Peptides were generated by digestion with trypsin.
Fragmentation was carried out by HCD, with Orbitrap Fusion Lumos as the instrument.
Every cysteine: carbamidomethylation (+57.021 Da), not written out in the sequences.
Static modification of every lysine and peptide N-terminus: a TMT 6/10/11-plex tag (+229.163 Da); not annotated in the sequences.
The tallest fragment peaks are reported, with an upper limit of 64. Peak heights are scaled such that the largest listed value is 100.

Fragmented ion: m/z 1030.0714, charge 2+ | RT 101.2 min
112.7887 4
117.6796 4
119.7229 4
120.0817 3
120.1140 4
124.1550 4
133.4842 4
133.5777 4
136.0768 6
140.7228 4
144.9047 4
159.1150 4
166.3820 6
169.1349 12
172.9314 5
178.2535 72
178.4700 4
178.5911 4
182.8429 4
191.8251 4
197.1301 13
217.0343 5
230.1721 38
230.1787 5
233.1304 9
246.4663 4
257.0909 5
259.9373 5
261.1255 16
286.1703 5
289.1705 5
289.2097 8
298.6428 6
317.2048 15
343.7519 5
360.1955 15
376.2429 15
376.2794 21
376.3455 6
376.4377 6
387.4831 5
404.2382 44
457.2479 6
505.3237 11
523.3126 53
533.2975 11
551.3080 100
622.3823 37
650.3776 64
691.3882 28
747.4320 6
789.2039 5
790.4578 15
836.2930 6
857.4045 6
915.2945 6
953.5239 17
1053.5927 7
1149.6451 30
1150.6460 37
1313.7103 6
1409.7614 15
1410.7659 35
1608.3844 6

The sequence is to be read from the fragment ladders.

The precursor at m/z 1030.0714 with charge 2+ has a neutral mass of 2058.128 Da.

y series (read from the C-terminus; start 19.018, water plus a proton):
y1 376.2794: +357.2616 = K(+229.16)
y2 505.3237: +129.0443 = E
y? 691.3882: +186.0645 = a gap consistent with W, or A + D, or E + G
y? 790.4578: +99.0696 = V
y? 953.5239: +163.0661 = Y
y? 1149.6451: +196.1212 = a gap consistent with P + V
y? 1409.7614: +260.1163 = a gap consistent with L/I + M(+15.99), or P + Y
Difference between MH+ and the last y ion: 649.37 = a stretch that the mass alone does not identify

b series, read from the N-terminus, beginning at a proton (1.007):
b1 317.2048: +316.1975 = S with the terminal +229.16
b2 404.2382: +87.0334 = S
b3 551.3080: +147.0698 = F
b4 650.3776: +99.0696 = V
b5 747.4320: +97.0544 = P

From b 747.4320, y 1149.6451 and the neutral mass: 163.07 = Y

Putting the steps together: SSFVPY(196.1212 Da)YV(186.0645 Da)EK. This is not a full sequence.

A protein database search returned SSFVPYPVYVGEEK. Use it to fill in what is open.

- PV: calculated 196.121, observed 196.1212
- GE: calculated 186.064, observed 186.0645
Calculated mass 2058.108 Da; observed 2058.128 Da.

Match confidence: 99%
Identified fragments: imm(F) 120.0817 | imm(Y) 136.0768 | int VP-CO 169.1349 | int VP 197.1301 | intact tag 230.1721 | int PY-CO 233.1304 | int PY 261.1255 | a1 289.2097 | b1 317.2048 | int VPY 360.1955 | a2 376.2429 | y1 376.2794 | b2 404.2382 | int VPYP 457.2479 | y2 505.3237 | a3 523.3126 | b3-H2O 533.2975 | b3 551.3080 | a4 622.3823 | b4 650.3776 | y4 691.3882 | b5 747.4320 | y5 790.4578 | y6 953.5239 | y8 1149.6451 | y8 13C 1150.6460 | y10 1409.7614